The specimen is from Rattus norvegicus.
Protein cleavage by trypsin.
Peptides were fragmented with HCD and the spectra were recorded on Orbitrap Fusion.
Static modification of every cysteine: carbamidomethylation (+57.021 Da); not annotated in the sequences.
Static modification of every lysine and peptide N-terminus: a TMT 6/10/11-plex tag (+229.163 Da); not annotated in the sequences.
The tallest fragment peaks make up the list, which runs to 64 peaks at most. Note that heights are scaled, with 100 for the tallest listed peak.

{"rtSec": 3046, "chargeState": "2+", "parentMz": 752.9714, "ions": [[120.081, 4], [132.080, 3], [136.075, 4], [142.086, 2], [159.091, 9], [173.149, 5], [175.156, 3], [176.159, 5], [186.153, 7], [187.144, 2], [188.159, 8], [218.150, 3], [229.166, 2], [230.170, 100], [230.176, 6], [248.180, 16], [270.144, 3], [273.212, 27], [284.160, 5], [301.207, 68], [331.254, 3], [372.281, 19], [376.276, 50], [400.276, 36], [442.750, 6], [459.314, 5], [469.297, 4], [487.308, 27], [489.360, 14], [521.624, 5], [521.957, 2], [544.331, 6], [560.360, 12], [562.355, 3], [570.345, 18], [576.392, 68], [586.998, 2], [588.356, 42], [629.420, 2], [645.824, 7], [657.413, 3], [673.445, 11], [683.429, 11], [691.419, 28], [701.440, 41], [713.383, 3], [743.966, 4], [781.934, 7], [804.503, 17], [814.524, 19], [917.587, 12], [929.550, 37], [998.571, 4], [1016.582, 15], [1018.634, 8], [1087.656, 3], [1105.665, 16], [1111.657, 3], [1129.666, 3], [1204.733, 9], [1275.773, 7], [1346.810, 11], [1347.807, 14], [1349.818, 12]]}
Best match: AVSTLIDSLK 99%
Modifications: only the fixed ones
Chemical formula: C62[13C]8H123N13[15N]2O20
Error: +0.3 ppm
Bond coverage: 9 of 9
Residues the ladder does not order: none
Annotated peaks:
ion	m/z
cleaved tag	230.17
a1	273.21
b1	301.21
a2	372.28
y1	376.28
b2	400.28
a3	459.31
b3-H2O	469.30
b3	487.31
y2	489.36
y8-H2O²⁺	544.33
a4	560.36
b4-H2O	570.35
y3	576.39
b4	588.36
a5	673.45
b5-H2O	683.43
y4	691.42
b5	701.44
precursor-H2O²⁺	743.97
y5	804.50
b6	814.52
y6	917.59
b7	929.55
b8-H2O	998.57
b8	1016.58
y7	1018.63
y8-H2O	1087.66
y8	1105.67
b9-H2O	1111.66
b9	1129.67
y9	1204.73